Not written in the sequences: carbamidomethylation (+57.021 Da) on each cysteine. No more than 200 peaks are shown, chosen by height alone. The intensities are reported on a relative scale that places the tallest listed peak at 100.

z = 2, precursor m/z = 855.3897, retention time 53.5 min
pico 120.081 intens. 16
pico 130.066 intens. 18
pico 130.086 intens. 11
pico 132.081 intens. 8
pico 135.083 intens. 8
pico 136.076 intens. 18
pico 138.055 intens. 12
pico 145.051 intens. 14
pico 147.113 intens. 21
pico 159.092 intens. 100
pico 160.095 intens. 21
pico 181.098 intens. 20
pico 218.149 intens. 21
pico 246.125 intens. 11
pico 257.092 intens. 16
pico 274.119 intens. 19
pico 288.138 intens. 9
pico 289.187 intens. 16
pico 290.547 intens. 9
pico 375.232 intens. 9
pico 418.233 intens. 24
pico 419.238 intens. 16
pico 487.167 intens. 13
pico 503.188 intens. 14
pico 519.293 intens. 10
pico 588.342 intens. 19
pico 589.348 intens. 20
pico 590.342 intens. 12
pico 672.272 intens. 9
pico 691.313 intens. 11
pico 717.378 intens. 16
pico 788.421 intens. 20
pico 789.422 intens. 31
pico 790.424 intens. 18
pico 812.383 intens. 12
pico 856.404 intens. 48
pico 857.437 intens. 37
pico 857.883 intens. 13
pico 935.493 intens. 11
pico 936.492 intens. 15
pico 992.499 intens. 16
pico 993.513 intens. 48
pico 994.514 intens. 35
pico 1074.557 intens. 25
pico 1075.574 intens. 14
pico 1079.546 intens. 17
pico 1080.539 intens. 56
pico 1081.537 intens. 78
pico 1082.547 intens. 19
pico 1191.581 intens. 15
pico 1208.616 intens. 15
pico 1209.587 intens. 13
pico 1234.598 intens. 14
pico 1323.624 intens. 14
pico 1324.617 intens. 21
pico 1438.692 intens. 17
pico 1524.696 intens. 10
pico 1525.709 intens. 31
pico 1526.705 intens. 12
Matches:
  WSNDQSGFAEAVEAAK | high
Modified residues: none; Molecular formula: C74H108N20O27; Theoretical neutral mass: 1708.7693 Da; Intensity explained: 31%; Species: Aspergillus oryzae; Neutral mass: 1708.765 Da; Order taken from the database: W1-S2, N3-D4, A11-V12
What each peak is:
ion	m/z
immonium W	159.092
y4	418.233
immonium W M+1	160.095
y2	218.149
y1	147.113
y8	788.421
y6	588.342
b2	274.119
y11	1079.546
immonium F	120.081
y7	717.378
y10	992.499
y3	289.187
b4	503.188
a2	246.125
y9	935.493
y1-NH3	130.086

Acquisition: Species in the dataset: Lathyrus oleraceus and Aspergillus oryzae RIB40. Sample conditions: material: aqueous extract of colonized pea; time: 7 days; medium: whole yellow pea (solid-state fermentation). The proteins had been digested by trypsin. MS/MS acquired on Orbitrap Exploris 480.